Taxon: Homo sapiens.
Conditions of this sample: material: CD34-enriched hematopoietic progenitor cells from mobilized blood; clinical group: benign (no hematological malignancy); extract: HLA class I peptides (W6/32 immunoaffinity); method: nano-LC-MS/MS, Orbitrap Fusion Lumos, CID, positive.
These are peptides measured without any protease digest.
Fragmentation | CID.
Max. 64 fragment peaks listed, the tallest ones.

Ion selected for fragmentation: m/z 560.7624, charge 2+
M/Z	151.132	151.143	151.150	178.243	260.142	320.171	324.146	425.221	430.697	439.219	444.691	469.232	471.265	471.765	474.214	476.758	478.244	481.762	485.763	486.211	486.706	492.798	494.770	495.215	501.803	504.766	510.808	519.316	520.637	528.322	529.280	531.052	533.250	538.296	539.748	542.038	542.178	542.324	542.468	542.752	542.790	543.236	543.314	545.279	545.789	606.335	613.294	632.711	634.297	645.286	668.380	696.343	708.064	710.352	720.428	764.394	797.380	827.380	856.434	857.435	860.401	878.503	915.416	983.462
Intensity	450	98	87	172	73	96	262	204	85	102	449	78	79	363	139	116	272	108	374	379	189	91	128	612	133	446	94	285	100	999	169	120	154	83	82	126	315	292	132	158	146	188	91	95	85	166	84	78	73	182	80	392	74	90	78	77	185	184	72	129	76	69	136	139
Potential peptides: {"HWSPHNETI": 0.99}
Modifications: none | Calculated mass: 1119.5098 Da | Matched intensity: 22% | Species: Homo sapiens | Residues the ladder does not order: N6-E7
Peaks accounted for: 495.22 is b8 2+ | 444.69 is b7 2+ | 486.21 is b8-H2O 2+ | 324.15 is b2 | 486.71 is b8-NH3 2+ | 797.38 is y7 | 645.29 is b5 | 983.46 is y8 | 710.35 is y6 | 613.29 is y5